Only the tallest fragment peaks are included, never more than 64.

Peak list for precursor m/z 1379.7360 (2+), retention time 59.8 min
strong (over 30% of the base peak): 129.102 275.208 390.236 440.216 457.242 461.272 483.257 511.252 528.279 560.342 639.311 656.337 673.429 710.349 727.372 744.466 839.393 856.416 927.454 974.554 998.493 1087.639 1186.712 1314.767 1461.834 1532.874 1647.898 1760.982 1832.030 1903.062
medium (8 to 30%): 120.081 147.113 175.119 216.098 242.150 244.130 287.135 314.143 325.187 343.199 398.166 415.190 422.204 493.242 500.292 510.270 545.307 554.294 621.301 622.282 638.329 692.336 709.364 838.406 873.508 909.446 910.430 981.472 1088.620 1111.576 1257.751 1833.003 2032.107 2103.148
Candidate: AGLTNAQAEAALDAFGAVITEALVADKK
Estimated confidence: 99%
Chemical formula: C121H200N32O41; Theoretical neutral mass: 2757.4549 Da; Backbone bonds with an ion: 25 of 27; Measured neutral mass: 2757.457 Da; Residues whose order the peaks leave open: A1-L3
Labelled peaks: [(120.081, "F immonium"), (129.102, "y1-H2O"), (147.113, "y1"), (216.098, "internal TN"), (242.150, "b3"), (244.130, "internal DK"), (275.208, "y2"), (287.135, "internal TNA"), (325.187, "b4-H2O"), (343.199, "b4"), (390.236, "y3"), (440.216, "b5-NH3"), (457.242, "b5"), (461.272, "y4"), (510.270, "b6-H2O"), (511.252, "b6-NH3"), (528.279, "b6"), (560.342, "y5"), (638.329, "b7-H2O"), (639.311, "b7-NH3"), (656.337, "b7"), (673.429, "y6"), (709.364, "b8-H2O"), (710.349, "b8-NH3"), (727.372, "b8"), (744.466, "y7"), (838.406, "b9-H2O"), (839.393, "b9-NH3"), (856.416, "b9"), (873.508, "y8"), (909.446, "b10-H2O"), (910.430, "b10-NH3"), (927.454, "b10"), (974.554, "y9"), (981.472, "b11-NH3"), (998.493, "b11"), (1087.639, "y10"), (1111.576, "b12"), (1186.712, "y11"), (1257.751, "y12"), (1314.767, "y13"), (1461.834, "y14"), (1532.874, "y15"), (1647.898, "y16"), (1760.982, "y17"), (1832.030, "y18"), (1903.062, "y19"), (2032.107, "y20"), (2103.148, "y21")]

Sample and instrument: Proteins were subjected to digestion with trypsin. The data come from Q Exactive HF.